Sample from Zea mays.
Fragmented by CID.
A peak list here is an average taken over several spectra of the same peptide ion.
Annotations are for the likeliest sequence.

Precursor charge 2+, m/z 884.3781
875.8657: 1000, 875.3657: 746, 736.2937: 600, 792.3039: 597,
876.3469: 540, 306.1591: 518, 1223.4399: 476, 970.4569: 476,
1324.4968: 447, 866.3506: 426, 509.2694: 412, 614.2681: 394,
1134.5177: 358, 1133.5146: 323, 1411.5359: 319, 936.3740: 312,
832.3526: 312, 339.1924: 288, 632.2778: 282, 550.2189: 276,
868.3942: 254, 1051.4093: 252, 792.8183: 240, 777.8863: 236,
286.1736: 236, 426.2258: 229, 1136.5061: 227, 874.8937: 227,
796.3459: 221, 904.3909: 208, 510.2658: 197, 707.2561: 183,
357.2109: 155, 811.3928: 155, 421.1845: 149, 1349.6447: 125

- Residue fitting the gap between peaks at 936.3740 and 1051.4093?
  The interval measures 115.0353 and matches aspartate (D), residue mass 115.0269.

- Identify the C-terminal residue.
  R, arginine.

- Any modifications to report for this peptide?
  None.

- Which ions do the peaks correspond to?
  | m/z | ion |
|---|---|
| 306.1591 | y2 +MR |
| 421.1845 | y3 +D |
| 550.2189 | y4 +E |
| 736.2937 | y5 +W |
| 936.3740 | y7 +AE |
| 1051.4093 | y8 +D |
| 1223.4399 | y10 +GD |
| 1324.4968 | y11 +T |
| 1411.5359 | y12 +S |
| 792.3039 | y14++ +TA |
| 286.1736 | b3 +LAT |
| 357.2109 | b4 +A |
| 832.3526 | b9 |
| 339.1924 | b4-H2O |
| 426.2258 | b5-H2O |
| 875.3657 | precursor-H2O++ |
| 875.8657 | precursor-NH3++ |
| 792.8183 | y14++ iso1 |

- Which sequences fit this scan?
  {"LATASTGDDAEWEDMR": "99%"}